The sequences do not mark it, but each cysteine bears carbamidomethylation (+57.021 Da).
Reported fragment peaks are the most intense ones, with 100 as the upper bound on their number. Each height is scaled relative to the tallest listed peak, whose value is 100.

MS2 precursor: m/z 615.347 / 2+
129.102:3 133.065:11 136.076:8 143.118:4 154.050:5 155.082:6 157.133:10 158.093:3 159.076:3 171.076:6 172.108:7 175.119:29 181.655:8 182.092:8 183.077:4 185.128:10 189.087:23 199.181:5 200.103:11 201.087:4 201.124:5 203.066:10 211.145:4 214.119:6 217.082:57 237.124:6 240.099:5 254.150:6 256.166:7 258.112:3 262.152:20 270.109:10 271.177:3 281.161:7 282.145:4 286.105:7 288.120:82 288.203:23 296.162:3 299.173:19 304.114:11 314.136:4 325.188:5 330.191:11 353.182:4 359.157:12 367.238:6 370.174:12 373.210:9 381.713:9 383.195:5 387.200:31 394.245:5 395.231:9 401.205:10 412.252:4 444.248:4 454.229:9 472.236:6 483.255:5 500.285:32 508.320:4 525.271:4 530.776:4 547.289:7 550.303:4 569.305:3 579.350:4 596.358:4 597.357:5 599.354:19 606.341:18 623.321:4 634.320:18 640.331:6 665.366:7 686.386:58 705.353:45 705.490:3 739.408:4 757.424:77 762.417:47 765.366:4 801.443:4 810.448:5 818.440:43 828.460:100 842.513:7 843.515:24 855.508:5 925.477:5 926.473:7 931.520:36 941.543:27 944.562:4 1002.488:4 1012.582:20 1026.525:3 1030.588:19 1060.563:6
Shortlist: {"QAVILASGLDSR": "99%"}
Mods: none
Cleavages seen: 8 of 11
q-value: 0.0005
Taxon: Mycobacterium tuberculosis
Precursor neutral mass: 1228.679 Da
Stretches of unproven order: Q1-A2, G8-D10
Ion assignments: [(158.093, "y(1)-NH3"), (172.108, "a(2)"), (175.119, "y(1)"), (182.092, "b(2)-H2O"), (183.077, "b(2)-NH3"), (200.103, "b(2)"), (262.152, "y(2)"), (271.177, "a(3)"), (281.161, "b(3)-H2O"), (282.145, "b(3)-NH3"), (299.173, "b(3)"), (353.182, "y(7)++"), (394.245, "b(4)-H2O"), (395.231, "b(4)-NH3"), (401.205, "y(8)-NH3++"), (412.252, "b(4)"), (508.320, "b(5)-NH3"), (547.289, "y(5)"), (579.350, "b(6)-NH3"), (606.341, "parent-H2O++"), (634.320, "y(6)"), (705.353, "y(7)"), (818.440, "y(8)"), (931.520, "y(9)"), (1012.582, "y(10)-H2O"), (1030.588, "y(10)")]
Probably co-isolated: SEALAASVLPDR/2 at m/z 614.83, with b(2) 217.082, b(3) 288.120, y(3) 387.200, y(4) 500.285, y(5) 599.354, y(6) 686.386, y(7) 757.424, y(8) 828.460, y(9) 941.543

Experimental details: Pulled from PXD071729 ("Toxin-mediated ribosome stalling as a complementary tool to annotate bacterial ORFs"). The sample was prepared from Mycobacterium tuberculosis H37Rv. The sample was digested using trypsin. Data were collected on Orbitrap Eclipse.